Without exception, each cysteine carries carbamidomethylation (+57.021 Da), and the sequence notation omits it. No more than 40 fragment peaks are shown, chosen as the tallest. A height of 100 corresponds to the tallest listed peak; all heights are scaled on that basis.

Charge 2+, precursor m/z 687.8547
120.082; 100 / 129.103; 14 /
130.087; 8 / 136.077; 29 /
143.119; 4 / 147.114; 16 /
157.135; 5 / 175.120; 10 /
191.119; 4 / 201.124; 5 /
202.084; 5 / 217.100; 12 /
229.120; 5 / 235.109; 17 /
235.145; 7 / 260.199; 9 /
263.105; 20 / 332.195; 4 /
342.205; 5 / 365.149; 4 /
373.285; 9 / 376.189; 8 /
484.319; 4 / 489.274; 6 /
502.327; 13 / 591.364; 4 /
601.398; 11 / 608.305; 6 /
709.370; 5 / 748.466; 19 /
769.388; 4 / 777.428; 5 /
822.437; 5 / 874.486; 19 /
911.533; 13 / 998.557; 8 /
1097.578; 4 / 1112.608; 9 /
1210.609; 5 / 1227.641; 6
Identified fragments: {"y1+ +K": 147.114, "y2+ +L": 260.199, "y3+ +L": 373.285, "y4+ +E": 502.327, "y5+ +V": 601.398, "y6+ +F": 748.466, "y7+ +Y": 911.533, "y8+ +S": 998.557, "y9+ +N": 1112.608, "y10+ +D": 1227.641, "b2+ +FD": 263.105, "y1-H2O+": 129.103, "y1-NH3+": 130.087, "y4-H2O+": 484.319, "y10-NH3+": 1210.609, "a2+": 235.109, "internal VE-CO": 201.124, "internal NS": 202.084, "internal VE": 229.120, "internal VEL": 342.205, "internal NSY": 365.149, "internal FVE": 376.189, "internal FVEL": 489.274, "imm. F": 120.082, "imm. Y": 136.077}
Match: FDNSYFVELLK
How sure: 99%
Other candidates: n/a
Mods: none; Chemical formula: C66H95N13O19; Calculated mass: 1373.6867 Da; Mass error: +5.9 ppm; Share of listed intensity explained: 78%; Bond coverage: 10 of 10; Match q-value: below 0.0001; Order not shown by the fragments: none

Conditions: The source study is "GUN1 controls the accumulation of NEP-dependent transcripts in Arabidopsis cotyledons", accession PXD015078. The sample was taken from Arabidopsis thaliana. Soluble protein extracts from 6-day-old seedlings grown on plates with or without the plastid translation inhibitor lincomycin were analysed by DDA proteomics to find chloroplast transit peptide fragments. Wild type and gun1 mutants were compared; the runs here are wild type (Col-0) only. Peptides were generated by digestion with trypsin. MS used: Q Exactive.